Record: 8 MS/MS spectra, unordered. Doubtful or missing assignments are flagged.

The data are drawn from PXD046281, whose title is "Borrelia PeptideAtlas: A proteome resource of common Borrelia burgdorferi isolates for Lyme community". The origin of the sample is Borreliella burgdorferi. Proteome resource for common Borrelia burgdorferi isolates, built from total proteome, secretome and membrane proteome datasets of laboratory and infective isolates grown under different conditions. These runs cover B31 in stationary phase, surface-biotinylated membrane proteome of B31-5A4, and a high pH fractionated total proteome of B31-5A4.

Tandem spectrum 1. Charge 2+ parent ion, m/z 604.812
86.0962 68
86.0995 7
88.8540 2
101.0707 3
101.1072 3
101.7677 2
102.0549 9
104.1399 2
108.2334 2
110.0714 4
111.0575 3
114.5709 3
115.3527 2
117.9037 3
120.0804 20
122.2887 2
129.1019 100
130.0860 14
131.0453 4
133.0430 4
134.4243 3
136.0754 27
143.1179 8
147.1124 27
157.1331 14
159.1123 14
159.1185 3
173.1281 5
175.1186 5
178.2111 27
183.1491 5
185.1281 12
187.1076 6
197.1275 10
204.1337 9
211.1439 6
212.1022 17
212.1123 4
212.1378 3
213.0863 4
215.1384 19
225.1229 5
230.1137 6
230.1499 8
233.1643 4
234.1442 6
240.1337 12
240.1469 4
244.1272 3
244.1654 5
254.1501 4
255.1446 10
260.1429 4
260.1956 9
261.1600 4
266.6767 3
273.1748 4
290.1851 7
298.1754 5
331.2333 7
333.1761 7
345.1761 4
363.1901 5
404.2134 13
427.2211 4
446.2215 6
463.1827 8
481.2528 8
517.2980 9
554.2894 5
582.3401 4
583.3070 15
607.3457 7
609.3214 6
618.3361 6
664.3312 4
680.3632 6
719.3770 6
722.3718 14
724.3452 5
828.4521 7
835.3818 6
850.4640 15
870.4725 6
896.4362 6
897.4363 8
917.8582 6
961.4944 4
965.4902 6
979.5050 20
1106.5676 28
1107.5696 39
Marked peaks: 147.1124: y1 +K, 260.1956: y2 +L, 331.2333: y3 +A, 607.3457: y5 +FE, 722.3718: y6 +D, 850.4640: y7 +K, 979.5050: y8 +E, 129.1019: y1-18, 130.0860: y1-17, 961.4944: y8-18, 481.2528: y8-18^2, 102.0549: a1, 463.1827: int(DFEA), 86.0962: immonium L/I, 101.1072: immonium K, 120.0804: immonium F
Proposed peptide: (+42.01)-SVEKDFEALK via the M+1 peak (0.90)
Formula: C54H86N12O19; Theoretical neutral mass: 1206.6132 Da; Observed mass: 1207.609 Da (M+1 peak); Order not fixed by the main ion series: S1-V2, F6-E7

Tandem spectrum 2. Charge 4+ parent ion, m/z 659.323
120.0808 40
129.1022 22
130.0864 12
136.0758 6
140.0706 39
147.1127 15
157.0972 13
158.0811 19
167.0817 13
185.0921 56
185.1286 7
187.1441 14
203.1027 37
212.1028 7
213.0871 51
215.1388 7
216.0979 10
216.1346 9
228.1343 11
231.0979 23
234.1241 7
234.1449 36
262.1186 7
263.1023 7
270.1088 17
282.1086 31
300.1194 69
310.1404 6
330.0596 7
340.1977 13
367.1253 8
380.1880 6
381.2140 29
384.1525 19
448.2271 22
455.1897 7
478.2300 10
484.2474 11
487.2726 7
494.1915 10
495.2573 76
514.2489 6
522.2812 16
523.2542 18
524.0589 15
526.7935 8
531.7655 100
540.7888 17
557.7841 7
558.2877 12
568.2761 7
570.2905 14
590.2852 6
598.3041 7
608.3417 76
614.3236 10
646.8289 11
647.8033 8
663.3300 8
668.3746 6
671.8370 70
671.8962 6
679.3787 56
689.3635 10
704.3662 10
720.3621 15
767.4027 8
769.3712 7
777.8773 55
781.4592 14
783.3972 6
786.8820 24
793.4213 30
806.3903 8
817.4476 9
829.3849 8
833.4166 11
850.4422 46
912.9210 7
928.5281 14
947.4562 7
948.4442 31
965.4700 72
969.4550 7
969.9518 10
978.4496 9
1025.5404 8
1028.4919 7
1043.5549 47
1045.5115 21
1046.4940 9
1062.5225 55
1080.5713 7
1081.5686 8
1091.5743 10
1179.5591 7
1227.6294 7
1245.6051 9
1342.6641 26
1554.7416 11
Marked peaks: 147.1127: y1 +K, 234.1449: y2 +S, 381.2140: y3 +F, 495.2573: y4 +N, 608.3417: y5 +L, 679.3787: y6 +A, 793.4213: y7 +N, 850.4422: y8 +G, 965.4700: y9 +N(+0.98), 1062.5225: y10 +P, 531.7655: y10^2, 231.0979: b2 +ET, 786.8820: b14^2, 978.4496: b18^2, 129.1022: y1-18, 130.0864: y1-17, 216.1346: y2-18, 478.2300: y4-17, 833.4166: y8-17, 947.4562: y9-18, 948.4442: y9-17, 523.2542: y10-17^2, 213.0871: b2-18, 310.1404: b3-18, 1554.7416: b14-18, 777.8773: b14-18^2, 912.9210: b17-17^2, 969.4550: b18-18^2, 203.1027: a2, 157.0972: int(PS-28), 167.0817: int(PS-18), 185.0921: int(PS), 185.1286: int(AL), 212.1028: int(NP), 228.1343: int(LN), 234.1241: int(FN-28), 262.1186: int(FN), 270.1088: int(PN(+0.98)G), 282.1086: int(PSD-18), 300.1194: int(PSD), 384.1525: int(NPN(+0.98)G), 455.1897: int(PN(+0.98)GNA), 568.2761: int(PN(+0.98)GNAL), 120.0808: immonium F, 969.9518: b18-18^2 M+1
Proposed peptide: ETPSDPN(+0.98)KKAEIFNPN(+0.98)GNALNFSK (0.65) or ETPSDPNKKAEIFN(+0.98)PN(+0.98)GNALNFSK (0.35)
The peaks do not settle the modification site.
Observed mass: 2633.263 Da

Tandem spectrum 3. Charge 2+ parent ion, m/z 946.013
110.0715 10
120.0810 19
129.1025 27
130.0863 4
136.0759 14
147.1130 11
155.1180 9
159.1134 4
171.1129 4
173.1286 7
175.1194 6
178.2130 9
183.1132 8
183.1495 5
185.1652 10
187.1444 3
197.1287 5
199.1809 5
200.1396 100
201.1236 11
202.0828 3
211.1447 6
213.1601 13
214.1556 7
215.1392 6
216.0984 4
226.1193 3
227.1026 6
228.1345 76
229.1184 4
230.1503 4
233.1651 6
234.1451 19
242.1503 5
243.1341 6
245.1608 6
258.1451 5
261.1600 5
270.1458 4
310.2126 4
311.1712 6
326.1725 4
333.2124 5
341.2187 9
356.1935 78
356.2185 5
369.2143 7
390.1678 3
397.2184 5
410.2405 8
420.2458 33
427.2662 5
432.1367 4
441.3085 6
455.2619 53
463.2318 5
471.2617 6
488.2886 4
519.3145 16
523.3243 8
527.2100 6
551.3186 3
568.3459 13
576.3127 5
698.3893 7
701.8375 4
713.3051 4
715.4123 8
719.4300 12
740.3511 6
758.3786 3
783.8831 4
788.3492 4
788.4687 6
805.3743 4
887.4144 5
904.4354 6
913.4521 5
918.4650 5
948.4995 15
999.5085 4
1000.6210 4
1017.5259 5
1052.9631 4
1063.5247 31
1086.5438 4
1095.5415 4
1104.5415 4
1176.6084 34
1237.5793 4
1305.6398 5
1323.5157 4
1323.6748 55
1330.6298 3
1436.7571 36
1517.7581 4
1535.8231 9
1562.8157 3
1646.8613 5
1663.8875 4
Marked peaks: none made
Proposed peptide: unidentified
Observed mass: 1890.011 Da

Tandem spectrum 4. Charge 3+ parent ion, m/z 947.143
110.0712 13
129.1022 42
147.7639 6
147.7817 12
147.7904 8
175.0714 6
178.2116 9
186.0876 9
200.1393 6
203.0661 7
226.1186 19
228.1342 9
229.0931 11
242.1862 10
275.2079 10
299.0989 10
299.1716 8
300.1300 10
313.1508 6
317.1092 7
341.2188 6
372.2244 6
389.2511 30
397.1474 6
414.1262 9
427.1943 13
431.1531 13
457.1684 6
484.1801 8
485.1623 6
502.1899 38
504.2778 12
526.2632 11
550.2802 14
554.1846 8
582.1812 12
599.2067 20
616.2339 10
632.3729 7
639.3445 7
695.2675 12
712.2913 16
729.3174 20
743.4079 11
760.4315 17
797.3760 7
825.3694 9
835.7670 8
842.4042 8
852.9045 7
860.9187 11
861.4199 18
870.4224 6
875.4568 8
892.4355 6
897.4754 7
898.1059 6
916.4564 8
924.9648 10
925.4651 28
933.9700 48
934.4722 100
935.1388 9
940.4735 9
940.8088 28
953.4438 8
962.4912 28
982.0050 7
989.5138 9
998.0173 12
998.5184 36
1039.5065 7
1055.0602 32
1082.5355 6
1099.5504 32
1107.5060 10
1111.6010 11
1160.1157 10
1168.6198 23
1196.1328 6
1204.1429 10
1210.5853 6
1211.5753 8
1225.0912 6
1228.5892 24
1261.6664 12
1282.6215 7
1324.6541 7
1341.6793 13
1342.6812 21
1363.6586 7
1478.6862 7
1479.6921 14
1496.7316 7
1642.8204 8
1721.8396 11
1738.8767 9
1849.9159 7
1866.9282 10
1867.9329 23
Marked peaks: 275.2079: y2 +KK, 389.2511: y3 +N, 504.2778: y4 +D, 632.3729: y5 +K, 760.4315: y6 +Q, 875.4568: y7 +D, 962.4912: y8 +S, 1099.5504: y9 +H, 550.2802: y9^2, 1228.5892: y10 +E, 1341.6793: y11 +L, 1642.8204: y14 +SN(+0.98)V, 1867.9329: y16 +PQ, 934.4722: y16^2, 998.5184: y17^2 +K, 1055.0602: y18^2 +L, 1111.6010: y19^2 +I, 1168.6198: y20^2 +N, 1204.1429: y21^2 +A, 203.0661: b2 +DS, 317.1092: b3 +N, 431.1531: b4 +N, 502.1899: b5 +A, 616.2339: b6 +N, 729.3174: b7 +I, 842.4042: b8 +L, 1282.6215: b12, 1496.7316: b14 +N(+0.98)V, 1738.8767: b16 +LE, 1039.5065: b19^2 +HSD, 1225.0912: b22^2 +QKD, 129.1022: y1-18, 372.2244: y3-17, 743.4079: y6-17, 1082.5355: y9-17, 1210.5853: y10-18, 1211.5753: y10-17, 1324.6541: y11-17, 1849.9159: y16-18, 925.4651: y16-18^2, 989.5138: y17-18^2, 1160.1157: y20-17^2, 299.0989: b3-18, 414.1262: b4-17, 484.1801: b5-18, 485.1623: b5-17, 599.2067: b6-17, 712.2913: b7-17, 825.3694: b8-17, 1479.6921: b14-17, 1721.8396: b16-17, 860.9187: b16-18^2, 861.4199: b16-17^2, 175.0714: a2, 940.4735: p-18^3, 940.8088: p-17^3, 186.0876: int(NA), 200.1393: int(NI-28), 226.1186: int(PQ), 228.1342: int(NI), 229.0931: int(NN), 242.1862: int(LK), 299.1716: int(ANI), 300.1300: int(NNA), 313.1508: int(PQS), 341.2188: int(NIL), 110.0712: immonium H, 1342.6812: y11 M+1
Proposed peptide: DSNNANILKPQSN(+0.98)VLEHSDQKDNKK via the M+2 peak (0.95)
Formula: C117H193N37O45; Theoretical neutral mass: 2836.3951 Da; Observed mass: 2838.407 Da (M+2 peak); Order not fixed by the main ion series: D1-S2, P10-Q11, N13-V14

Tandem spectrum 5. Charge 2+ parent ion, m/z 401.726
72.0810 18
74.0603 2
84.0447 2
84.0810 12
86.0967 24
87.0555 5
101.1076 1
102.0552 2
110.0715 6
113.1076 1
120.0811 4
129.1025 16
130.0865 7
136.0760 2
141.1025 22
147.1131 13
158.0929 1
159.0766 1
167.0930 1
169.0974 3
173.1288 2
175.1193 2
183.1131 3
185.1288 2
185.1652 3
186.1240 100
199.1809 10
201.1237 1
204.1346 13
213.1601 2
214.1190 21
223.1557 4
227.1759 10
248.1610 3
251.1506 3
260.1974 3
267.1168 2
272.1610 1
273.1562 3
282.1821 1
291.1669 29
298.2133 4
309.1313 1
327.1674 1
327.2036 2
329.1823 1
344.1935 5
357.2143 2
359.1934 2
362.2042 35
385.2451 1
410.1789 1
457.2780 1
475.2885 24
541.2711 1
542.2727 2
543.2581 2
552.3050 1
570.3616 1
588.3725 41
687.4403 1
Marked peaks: 147.1131: y1 +K, 248.1610: y2 +T, 362.2042: y4 +GG, 475.2885: y5 +I, 588.3725: y6 +I, 327.1674: b3 +(+42.01)-NGI, 129.1025: y1-18, 130.0865: y1-17, 344.1935: y4-18, 457.2780: y5-18, 570.3616: y6-18, 329.1823: int(IGGT), 74.0603: immonium T, 84.0810: immonium K-17, 86.0967: immonium L/I, 87.0555: immonium N, 101.1076: immonium K
Proposed peptide: (+42.01)-NGIIGGTK via the M+1 peak (0.90)
Formula: C34H60N10O12; Theoretical neutral mass: 800.4392 Da; Observed mass: 801.437 Da (M+1 peak); Order not fixed by the main ion series: N1-G2

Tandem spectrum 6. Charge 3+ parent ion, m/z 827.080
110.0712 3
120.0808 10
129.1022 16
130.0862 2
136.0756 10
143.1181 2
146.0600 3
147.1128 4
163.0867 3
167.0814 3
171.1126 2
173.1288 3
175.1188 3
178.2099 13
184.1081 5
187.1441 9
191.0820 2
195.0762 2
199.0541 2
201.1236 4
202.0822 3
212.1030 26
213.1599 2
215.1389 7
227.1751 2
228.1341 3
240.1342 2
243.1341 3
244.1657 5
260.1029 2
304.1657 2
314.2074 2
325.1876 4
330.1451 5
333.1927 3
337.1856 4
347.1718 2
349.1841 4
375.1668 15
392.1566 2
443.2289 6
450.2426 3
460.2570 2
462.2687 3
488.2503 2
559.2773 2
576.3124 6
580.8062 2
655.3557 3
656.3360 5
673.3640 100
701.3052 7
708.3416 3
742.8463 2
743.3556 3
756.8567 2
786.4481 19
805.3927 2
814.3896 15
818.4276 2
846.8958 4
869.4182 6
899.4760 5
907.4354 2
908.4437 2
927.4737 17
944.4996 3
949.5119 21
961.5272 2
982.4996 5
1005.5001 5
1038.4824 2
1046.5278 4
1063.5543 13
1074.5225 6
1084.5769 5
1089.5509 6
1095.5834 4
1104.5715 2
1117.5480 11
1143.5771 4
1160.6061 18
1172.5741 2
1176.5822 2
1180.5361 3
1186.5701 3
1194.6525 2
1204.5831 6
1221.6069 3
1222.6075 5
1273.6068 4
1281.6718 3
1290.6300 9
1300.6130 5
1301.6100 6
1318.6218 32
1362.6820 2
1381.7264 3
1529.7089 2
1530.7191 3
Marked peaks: 175.1188: y1 +R, 349.1841: y3 +SS, 462.2687: y4 +I, 576.3124: y5 +N, 673.3640: y6 +P, 337.1856: y6^2, 786.4481: y7 +I, 949.5119: y8 +Y, 1063.5543: y9 +N, 1160.6061: y10 +P, 580.8062: y10^2, 1362.6820: y12 +SN(+0.98), 333.1927: b3 +FKG, 818.4276: b7, 655.3557: y6-18, 656.3360: y6-17, 1046.5278: y9-17, 1143.5771: y10-17, 173.1288: int(IS-28), 184.1081: int(PN-28), 201.1236: int(IS), 212.1030: int(PN), 227.1751: int(LI), 228.1341: int(NI), 325.1876: int(IPN), 375.1668: int(PNY), 488.2503: int(PNYI), 120.0808: immonium F, 136.0756: immonium Y
Proposed peptide: FKGWADLIWSN(+0.98)PNYIPNISSR (0.45) or FKGWADLIWSNPNYIPNISSR via the M+1 peak (0.40)
A deamidated peptide is hard to tell from a heavier isotope of the unmodified one.
Observed mass: 2478.218 Da

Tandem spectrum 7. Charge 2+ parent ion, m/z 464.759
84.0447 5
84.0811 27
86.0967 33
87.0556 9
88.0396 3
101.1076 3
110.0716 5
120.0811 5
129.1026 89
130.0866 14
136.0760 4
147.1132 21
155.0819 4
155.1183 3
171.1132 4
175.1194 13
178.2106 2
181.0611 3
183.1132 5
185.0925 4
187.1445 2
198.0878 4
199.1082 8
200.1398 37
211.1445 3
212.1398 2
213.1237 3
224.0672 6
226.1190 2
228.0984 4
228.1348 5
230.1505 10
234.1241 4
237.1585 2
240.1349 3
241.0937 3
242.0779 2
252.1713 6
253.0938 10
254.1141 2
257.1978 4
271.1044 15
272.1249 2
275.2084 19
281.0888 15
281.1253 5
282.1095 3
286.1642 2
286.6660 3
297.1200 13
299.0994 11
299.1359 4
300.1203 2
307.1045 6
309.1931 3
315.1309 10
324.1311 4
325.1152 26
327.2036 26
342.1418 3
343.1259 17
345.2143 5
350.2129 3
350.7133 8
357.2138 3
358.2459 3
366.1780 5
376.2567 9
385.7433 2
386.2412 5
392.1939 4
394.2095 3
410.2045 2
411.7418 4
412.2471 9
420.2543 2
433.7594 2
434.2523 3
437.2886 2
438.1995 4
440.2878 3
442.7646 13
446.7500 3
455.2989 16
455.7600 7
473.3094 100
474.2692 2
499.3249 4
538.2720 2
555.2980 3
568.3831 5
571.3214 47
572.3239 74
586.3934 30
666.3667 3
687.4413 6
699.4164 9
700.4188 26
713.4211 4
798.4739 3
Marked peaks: 147.1132: y1 +K, 473.3094: y4 +VNI, 237.1585: y4^2, 586.3934: y5 +I, 386.2412: y7^2 +NA, 343.1259: b3 +(+42.01)-N(+0.98)NA, 129.1026: y1-18, 130.0866: y1-17, 357.2138: y3-17, 455.2989: y4-18, 325.1152: b3-18, 438.1995: b4-18, 315.1309: a3, 327.2036: int(IVN), 440.2878: int(IVNI), 84.0811: immonium K-17, 86.0967: immonium L/I, 87.0556: immonium N, 101.1076: immonium K
Proposed peptide: (+42.01)-N(+0.98)NAIVNIK (0.60) or (+42.01)-NN(+0.98)AIVNIK (0.35)
The peaks do not settle the modification site.
Observed mass: 927.503 Da

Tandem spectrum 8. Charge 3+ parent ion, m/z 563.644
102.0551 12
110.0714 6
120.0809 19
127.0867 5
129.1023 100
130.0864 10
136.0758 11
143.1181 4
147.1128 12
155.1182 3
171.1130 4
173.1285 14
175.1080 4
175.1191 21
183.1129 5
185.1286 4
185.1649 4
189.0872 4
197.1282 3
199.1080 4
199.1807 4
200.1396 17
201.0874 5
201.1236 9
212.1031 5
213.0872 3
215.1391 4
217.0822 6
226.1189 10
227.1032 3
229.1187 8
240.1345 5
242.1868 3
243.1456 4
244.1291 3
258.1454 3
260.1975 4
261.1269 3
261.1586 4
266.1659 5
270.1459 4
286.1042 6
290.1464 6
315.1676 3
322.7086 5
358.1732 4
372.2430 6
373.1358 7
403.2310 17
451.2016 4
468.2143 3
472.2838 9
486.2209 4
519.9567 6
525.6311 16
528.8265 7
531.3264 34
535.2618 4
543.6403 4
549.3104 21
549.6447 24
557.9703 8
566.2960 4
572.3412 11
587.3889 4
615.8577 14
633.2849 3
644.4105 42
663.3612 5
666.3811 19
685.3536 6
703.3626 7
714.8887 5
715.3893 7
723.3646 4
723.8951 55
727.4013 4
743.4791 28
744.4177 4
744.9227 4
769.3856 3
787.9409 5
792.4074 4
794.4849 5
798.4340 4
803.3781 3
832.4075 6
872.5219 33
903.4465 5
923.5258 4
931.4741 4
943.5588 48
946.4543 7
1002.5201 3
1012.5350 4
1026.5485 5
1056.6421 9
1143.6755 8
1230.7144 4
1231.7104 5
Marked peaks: 175.1191: y1 +R, 290.1464: y2 +D, 403.2310: y3 +L, 531.3264: y4 +K, 266.1659: y4^2, 644.4105: y5 +I, 322.7086: y5^2, 743.4791: y6 +V, 372.2430: y6^2, 872.5219: y7 +E, 943.5588: y8 +A, 472.2838: y8^2, 1056.6421: y9 +L, 528.8265: y9^2, 1143.6755: y10 +S, 572.3412: y10^2, 1230.7144: y11 +S, 615.8577: y11^2, 666.3811: y12^2 +T, 723.8951: y13^2 +D, 787.9409: y14^2 +K, 525.6311: y14^3, 714.8887: y13-18^2, 173.1285: int(SL-28), 183.1129: int(SL-18), 185.1286: int(LA), 189.0872: int(TS), 201.0874: int(AE), 201.1236: int(SL), 217.0822: int(DT), 229.1187: int(EV), 242.1868: int(IK), 244.1291: int(KD), 102.0551: immonium E, 715.3893: y13-18^2 M+1, 1231.7104: y11 M+1
Proposed peptide: (+42.01)-AKDTSSLAEVIKLDR via the M+1 peak (0.99)
Formula: C72H126N20O26; Theoretical neutral mass: 1686.9152 Da; Observed mass: 1687.910 Da (M+1 peak); Order not fixed by the main ion series: none